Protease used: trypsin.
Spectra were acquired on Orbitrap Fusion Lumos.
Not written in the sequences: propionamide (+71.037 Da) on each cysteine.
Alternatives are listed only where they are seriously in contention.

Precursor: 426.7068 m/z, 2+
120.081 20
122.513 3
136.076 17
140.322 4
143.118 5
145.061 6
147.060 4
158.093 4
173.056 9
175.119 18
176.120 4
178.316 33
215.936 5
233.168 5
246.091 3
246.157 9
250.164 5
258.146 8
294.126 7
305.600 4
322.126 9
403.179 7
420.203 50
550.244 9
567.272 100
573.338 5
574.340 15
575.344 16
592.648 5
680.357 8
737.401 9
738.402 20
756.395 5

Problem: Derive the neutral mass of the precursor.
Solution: First m/z − 1.00728, then × 2: 851.399 Da.

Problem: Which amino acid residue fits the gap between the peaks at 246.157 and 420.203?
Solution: The observed gap, 174.046, agrees with the residue mass of cysteine (C) with propionamide, 174.046.

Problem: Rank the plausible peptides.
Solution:
1) DGLFCAR, probability 99%

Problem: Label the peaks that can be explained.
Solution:
120.081,imm. F
145.061,a2
158.093,y1-NH3
173.056,b2
175.119,y1
246.091,int(CA)
246.157,y2
258.146,a3
294.126,int(FC-CO)
322.126,int(FC)
403.179,y3-NH3
420.203,y3
550.244,y4-NH3
567.272,y4
680.357,y5

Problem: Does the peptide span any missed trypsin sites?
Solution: Missed sites: 0.

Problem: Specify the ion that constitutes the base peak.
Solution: The signal at m/z 567.272 is annotated y4: the last 4 residues (FCAR), charge 1+.

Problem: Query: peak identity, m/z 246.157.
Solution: m/z 246.157 is identified as y2, representing the last 2 residues (AR), charge 1+.